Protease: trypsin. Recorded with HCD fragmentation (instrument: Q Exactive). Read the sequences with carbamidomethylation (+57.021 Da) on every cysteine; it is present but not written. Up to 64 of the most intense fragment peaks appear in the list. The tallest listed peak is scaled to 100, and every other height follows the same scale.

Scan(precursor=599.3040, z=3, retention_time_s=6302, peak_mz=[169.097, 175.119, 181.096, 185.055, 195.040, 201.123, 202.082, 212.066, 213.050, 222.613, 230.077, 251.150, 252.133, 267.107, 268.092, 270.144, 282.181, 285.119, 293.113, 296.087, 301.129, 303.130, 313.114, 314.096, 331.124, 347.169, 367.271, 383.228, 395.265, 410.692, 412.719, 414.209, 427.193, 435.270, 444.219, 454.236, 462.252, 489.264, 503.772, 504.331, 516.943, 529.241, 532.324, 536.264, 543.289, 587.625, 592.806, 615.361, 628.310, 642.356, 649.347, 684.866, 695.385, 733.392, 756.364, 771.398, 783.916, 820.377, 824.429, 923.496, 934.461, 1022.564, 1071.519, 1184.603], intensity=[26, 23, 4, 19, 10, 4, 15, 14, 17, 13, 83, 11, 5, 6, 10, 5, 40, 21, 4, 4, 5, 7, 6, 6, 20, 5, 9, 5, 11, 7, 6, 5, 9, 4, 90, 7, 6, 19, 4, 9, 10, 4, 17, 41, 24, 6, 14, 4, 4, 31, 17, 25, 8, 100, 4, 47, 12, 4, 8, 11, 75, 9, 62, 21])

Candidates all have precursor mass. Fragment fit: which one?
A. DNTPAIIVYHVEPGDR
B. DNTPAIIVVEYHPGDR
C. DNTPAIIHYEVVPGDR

Best fit: C
b and y ions with a match: 14 for A, 14 for B and 18 for C.

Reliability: confident, 99%
Peak assignments: 175.119 is y1, 347.169 is y3, 444.219 is y4, 222.613 is y4^2, 543.289 is y5, 642.356 is y6, 771.398 is y7, 934.461 is y8, 1071.519 is y9, 536.264 is y9^2, 1184.603 is y10, 592.806 is y10^2, 649.347 is y11^2, 684.866 is y12^2, 733.392 is y13^2, 489.264 is y13^3, 783.916 is y14^2, 230.077 is b2, 331.124 is b3, 427.193 is y4-NH3, 212.066 is b2-H2O, 213.050 is b2-NH3, 313.114 is b3-H2O, 314.096 is b3-NH3, 202.082 is a2, 303.130 is a3, 169.097 is int PA, 251.150 is int IH, 252.133 is int TPA-H2O, 270.144 is int TPA, 282.181 is int PAI, 293.113 is int YE, 301.129 is int HY, 383.228 is int TPAI, 395.265 is int PAII, 435.270 is int AIIH, 529.241 is int HYEV, 532.324 is int PAIIH, 695.385 is int PAIIHY